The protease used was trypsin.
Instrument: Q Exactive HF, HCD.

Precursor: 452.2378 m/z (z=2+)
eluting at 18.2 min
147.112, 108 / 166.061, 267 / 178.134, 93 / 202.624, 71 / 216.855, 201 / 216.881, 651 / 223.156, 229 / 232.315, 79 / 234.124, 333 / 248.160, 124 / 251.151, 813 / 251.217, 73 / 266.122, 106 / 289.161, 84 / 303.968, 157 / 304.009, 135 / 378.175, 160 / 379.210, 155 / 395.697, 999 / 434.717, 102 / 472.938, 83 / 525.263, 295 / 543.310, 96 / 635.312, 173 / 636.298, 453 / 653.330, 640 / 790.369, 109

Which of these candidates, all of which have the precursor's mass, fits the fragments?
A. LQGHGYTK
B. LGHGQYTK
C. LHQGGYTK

(C)

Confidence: 99%
Fragment ions: 147.112 (y1), 223.156 (a2), 248.160 (y2), 251.151 (b2), 379.210 (b3), 395.697 (y7 2+), 525.263 (y5), 635.312 (y6-H2O), 636.298 (y6-NH3), 653.330 (y6), 790.369 (y7)